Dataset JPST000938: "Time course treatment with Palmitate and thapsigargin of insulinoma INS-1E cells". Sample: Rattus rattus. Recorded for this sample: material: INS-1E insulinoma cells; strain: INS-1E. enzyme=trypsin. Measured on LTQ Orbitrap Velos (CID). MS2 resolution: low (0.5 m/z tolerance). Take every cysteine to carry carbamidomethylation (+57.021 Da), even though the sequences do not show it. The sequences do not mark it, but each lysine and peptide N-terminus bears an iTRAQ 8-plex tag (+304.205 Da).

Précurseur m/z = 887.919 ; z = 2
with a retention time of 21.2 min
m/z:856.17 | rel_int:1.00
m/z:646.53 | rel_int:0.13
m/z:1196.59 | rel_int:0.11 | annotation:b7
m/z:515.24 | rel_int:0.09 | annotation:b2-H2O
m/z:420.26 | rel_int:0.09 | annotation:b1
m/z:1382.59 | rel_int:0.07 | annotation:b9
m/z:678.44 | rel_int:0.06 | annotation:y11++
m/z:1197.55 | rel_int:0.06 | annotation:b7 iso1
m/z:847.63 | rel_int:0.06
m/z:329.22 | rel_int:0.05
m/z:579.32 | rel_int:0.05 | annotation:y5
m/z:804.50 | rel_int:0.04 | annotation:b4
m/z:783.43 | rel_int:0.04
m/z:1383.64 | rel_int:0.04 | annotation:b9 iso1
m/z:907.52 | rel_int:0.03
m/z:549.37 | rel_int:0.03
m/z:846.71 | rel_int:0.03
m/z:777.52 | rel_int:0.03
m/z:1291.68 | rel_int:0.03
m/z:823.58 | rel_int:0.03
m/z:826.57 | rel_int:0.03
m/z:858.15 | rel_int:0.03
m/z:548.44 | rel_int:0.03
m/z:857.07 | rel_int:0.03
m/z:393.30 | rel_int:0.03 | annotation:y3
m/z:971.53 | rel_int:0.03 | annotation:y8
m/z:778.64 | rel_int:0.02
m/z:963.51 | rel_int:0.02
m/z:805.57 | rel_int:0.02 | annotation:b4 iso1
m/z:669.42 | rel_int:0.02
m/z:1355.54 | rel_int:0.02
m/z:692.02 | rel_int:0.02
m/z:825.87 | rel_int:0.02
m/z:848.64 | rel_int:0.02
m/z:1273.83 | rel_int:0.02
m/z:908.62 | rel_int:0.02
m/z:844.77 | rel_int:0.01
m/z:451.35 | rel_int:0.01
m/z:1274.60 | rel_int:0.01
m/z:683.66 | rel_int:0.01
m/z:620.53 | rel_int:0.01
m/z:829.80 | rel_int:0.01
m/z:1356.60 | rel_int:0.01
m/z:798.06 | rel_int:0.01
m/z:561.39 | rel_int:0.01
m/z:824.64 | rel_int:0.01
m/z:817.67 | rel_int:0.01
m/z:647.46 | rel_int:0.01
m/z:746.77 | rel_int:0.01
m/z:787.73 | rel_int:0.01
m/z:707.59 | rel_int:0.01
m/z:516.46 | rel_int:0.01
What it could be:
1. DIRDYNDADM(ox)AR, good
Elemental formula: C65[13C]7H115N22[15N]O27S | Explained intensity: 26% | Backbone bonds with an ion: 4 of 11 | Measured neutral mass: 1773.823 Da | Order not shown by the fragments: I2-D4, Y5-D7, A8-D9, M10-R12